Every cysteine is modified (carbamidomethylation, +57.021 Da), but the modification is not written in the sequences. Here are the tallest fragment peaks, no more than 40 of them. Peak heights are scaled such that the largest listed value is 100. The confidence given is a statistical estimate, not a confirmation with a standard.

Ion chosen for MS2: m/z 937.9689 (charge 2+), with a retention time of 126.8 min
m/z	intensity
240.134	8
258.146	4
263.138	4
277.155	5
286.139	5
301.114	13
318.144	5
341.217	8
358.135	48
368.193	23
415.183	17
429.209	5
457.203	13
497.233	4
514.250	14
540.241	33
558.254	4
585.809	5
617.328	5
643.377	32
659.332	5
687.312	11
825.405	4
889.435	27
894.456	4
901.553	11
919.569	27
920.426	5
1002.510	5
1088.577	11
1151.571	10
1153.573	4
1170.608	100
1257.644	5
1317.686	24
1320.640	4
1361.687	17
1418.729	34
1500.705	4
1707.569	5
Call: (carb)-EQGVTFPAIGSQAAEQAK (prob. 90%)
Modifications: carbamylation on the N-terminus
Formula: C80H127N23O29
Theoretical neutral mass: 1873.9170 Da
Protein: Signal transducing adapter molecule 1 (STAM, Q92783)
Residues: 137-154
Protein's organism: Homo sapiens
Stretches of unproven order: E1-Q2, P7-A8, G10-Q12, A13-K18
Peak labels: 240.134 (int. GVT-H2O) | 258.146 (int. GVT) | 301.114 (b2) | 358.135 (b3) | 429.209 (a4) | 457.203 (b4) | 540.241 (b5-H2O) | 558.254 (b5) | 585.809 (y12^2) | 617.328 (y6) | 687.312 (b6-H2O) | 889.435 (y9) | 1002.510 (y10) | 1153.573 (y12-NH3) | 1170.608 (y12) | 1317.686 (y13) | 1418.729 (y14)

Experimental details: Species sampled: Homo sapiens. Conditions of this sample: run type: fraction series; material: cell lysate tryptic digest; method: 2D SCX-RP UHPLC-MS/MS, long gradients; fraction: SCX flow-through. Protease: trypsin. Ion dissociation was performed by HCD.